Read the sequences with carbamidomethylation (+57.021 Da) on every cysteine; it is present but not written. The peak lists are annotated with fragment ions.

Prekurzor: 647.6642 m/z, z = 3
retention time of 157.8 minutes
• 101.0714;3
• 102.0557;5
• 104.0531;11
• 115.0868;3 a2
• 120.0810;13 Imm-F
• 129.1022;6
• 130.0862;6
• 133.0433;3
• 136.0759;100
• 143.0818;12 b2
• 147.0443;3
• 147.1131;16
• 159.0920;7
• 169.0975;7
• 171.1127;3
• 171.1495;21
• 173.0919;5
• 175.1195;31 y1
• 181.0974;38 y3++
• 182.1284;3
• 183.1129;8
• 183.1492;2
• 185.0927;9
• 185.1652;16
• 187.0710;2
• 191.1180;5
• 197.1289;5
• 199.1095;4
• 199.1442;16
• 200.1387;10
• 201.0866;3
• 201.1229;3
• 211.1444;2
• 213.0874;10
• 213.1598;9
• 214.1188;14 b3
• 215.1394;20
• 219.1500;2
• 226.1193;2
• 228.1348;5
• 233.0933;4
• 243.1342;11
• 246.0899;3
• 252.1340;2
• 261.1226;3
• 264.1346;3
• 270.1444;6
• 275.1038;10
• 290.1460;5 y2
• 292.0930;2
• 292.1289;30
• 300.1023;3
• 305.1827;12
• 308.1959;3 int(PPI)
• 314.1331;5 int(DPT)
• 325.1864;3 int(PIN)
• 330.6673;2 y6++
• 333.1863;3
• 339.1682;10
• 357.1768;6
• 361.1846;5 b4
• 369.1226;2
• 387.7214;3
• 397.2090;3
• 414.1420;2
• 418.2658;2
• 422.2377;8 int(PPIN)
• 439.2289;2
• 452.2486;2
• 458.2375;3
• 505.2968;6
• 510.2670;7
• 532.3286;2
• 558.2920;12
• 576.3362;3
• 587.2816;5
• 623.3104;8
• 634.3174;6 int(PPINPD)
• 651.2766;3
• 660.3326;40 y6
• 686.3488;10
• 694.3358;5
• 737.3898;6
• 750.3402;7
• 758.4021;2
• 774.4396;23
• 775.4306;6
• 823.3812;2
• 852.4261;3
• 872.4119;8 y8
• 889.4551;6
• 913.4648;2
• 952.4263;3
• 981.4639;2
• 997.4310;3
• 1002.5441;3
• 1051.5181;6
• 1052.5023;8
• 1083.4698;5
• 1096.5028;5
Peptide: AAAFVTSPPINPDPTTADR (fairly high)
Monoisotopic mass: 1939.9640 Da
Mass error: +3.5 ppm
Intensity explained: 24%
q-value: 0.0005
Organism: Felis catus
Observed mass: 1939.971 Da
Residues whose order the peaks leave open: V5-N11, P12-D13, P14-T16

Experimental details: The sample is from Felis catus. The sample: material: brain tissue; health: healthy. enzyme=trypsin. Mass spectrometer Q Exactive HF, fragmentation HCD.